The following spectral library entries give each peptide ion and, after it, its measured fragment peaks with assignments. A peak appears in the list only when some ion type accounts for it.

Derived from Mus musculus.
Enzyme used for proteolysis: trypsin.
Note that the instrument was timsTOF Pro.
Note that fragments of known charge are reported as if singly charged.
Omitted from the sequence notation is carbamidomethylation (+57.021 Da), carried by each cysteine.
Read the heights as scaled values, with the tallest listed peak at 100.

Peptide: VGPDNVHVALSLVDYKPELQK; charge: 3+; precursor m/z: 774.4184
peak 369.175 I=1.5 [b4+]
peak 388.256 I=1.9 [y3+]
peak 504.241 I=1.2 [internal DYKP]
peak 597.326 I=1.4 [y5-NH3+]
peak 614.349 I=15.4 [y5+]
peak 616.842 I=1.2 [y10++]
peak 719.346 I=4.3 [b7+]
peak 742.443 I=4.2 [y6+]
peak 801.955 I=2.2 [y14++]
peak 818.417 I=2.5 [b8+]
peak 889.449 I=1.7 [b9+]
peak 905.505 I=8.6 [y7+]
peak 974.536 I=1.5 [a10+]
peak 1002.541 I=3.2 [b10+]
peak 1020.534 I=11.0 [y8+]
peak 1071.546 I=4.7 [b11-H2O+]
peak 1089.566 I=5.1 [b11+]
peak 1119.600 I=8.3 [y9+]
peak 1202.645 I=2.2 [b12+]
peak 1319.707 I=3.3 [y11+]
peak 1503.835 I=3.3 [y13+]
peak 1739.963 I=10.5 [y15+]
peak 1953.073 I=3.4 [y17+]
peak 2047.090 I=1.7 [b19+]
peak 2068.102 I=1.2 [y18+]
peak 2165.151 I=23.8 [y19+]
peak 2222.176 I=21.8 [y20+]
peak 2321.242 I=100.0 [precursor+]
Match confidence: 0.99

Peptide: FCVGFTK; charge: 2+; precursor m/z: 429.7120
peak 221.129 I=1.6 [internal FT-CO]
peak 230.151 I=1.2 [y2-H2O+]
peak 232.110 I=8.2 [internal CV-CO]
peak 248.159 I=16.4 [y2+]
peak 249.122 I=1.1 [internal FT]
peak 260.106 I=4.7 [internal CV]
peak 280.111 I=4.0 [a2+]
peak 288.133 I=3.8 [internal GFT-H2O]
peak 304.165 I=5.9 [internal VGF]
peak 306.144 I=6.4 [internal GFT]
peak 308.105 I=13.4 [b2+]
peak 317.125 I=17.8 [internal CVG]
peak 377.217 I=4.2 [y3-H2O+]
peak 395.228 I=18.0 [y3+]
peak 405.213 I=4.9 [internal VGFT]
peak 434.238 I=8.7 [y4-H2O+]
peak 436.199 I=13.0 [a4+]
peak 452.249 I=68.5 [y4+]
peak 464.193 I=10.9 [b4+]
peak 533.307 I=7.3 [y5-H2O+]
peak 551.318 I=73.3 [y5+]
peak 694.322 I=10.9 [y6-NH3+]
peak 711.347 I=100.0 [y6+]
Match confidence: 0.99

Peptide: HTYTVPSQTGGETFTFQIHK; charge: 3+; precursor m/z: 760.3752
peak 313.150 I=7.3 [internal PSQ]
peak 396.189 I=5.7 [internal FTF]
peak 397.255 I=5.1 [y3+]
peak 457.721 I=5.1 [b8++]
peak 485.216 I=6.3 [b4-H2O+]
peak 499.238 I=13.8 [b9-H2O++]
peak 503.223 I=12.3 [b4+]
peak 525.313 I=7.6 [y4+]
peak 565.267 I=12.1 [b11++]
peak 584.281 I=62.1 [b5-H2O+]
peak 602.292 I=100.0 [b5+]
peak 672.382 I=18.7 [y5+]
peak 699.345 I=8.7 [b6+]
peak 753.850 I=5.4 [b14++]
peak 768.366 I=16.9 [b7-H2O+]
peak 773.428 I=39.3 [y6+]
peak 914.430 I=11.4 [b8+]
peak 920.495 I=22.8 [y7+]
peak 997.472 I=11.3 [b9-H2O+]
peak 1015.486 I=19.8 [b9+]
peak 1021.539 I=52.3 [y8+]
peak 1054.491 I=18.9 [b10-H2O+]
peak 1129.518 I=6.1 [b11+]
peak 1189.594 I=9.8 [y10-H2O+]
peak 1207.606 I=22.2 [y10+]
peak 1246.626 I=5.8 [y11-H2O+]
peak 1264.631 I=27.7 [y11+]
peak 1347.658 I=8.9 [y12-H2O+]
peak 1365.679 I=29.1 [y12+]
peak 1475.713 I=10.6 [y13-H2O+]
peak 1659.818 I=7.4 [y15-H2O+]
peak 1677.821 I=50.7 [y15+]
Match confidence: 0.99

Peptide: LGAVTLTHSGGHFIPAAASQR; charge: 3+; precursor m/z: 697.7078
peak 313.223 I=6.2 [a4+]
peak 341.217 I=3.0 [b4+]
peak 350.690 I=2.5 [y7++]
peak 373.180 I=2.0 [y3-NH3+]
peak 424.253 I=3.0 [b5-H2O+]
peak 442.264 I=1.1 [b5+]
peak 460.248 I=1.1 [b10-H2O++]
peak 515.260 I=1.6 [y5-NH3+]
peak 532.284 I=7.9 [y5+]
peak 555.349 I=1.5 [b6+]
peak 603.320 I=4.8 [y6+]
peak 641.009 I=1.7 [y19+++]
peak 700.372 I=100.0 [y7+]
peak 793.463 I=1.2 [b8+]
peak 813.453 I=13.4 [y8+]
peak 937.508 I=1.1 [b10+]
peak 960.525 I=2.7 [y9+]
peak 994.520 I=1.3 [b11+]
peak 1103.593 I=10.6 [a12+]
peak 1113.572 I=1.8 [b12-H2O+]
peak 1131.585 I=30.1 [b12+]
peak 1250.658 I=18.2 [a13+]
peak 1260.651 I=1.7 [b13-H2O+]
peak 1278.657 I=40.7 [b13+]
peak 1298.657 I=1.2 [y13+]
peak 1363.745 I=8.0 [a14+]
peak 1373.727 I=1.3 [b14-H2O+]
peak 1391.738 I=38.6 [b14+]
peak 1435.712 I=9.5 [y14+]
peak 1536.760 I=22.5 [y15+]
peak 1649.845 I=14.7 [y16+]
peak 1750.894 I=33.6 [y17+]
peak 1849.955 I=12.2 [y18+]
peak 1921.015 I=6.0 [y19+]
peak 1978.017 I=16.6 [y20+]
Match confidence: 0.99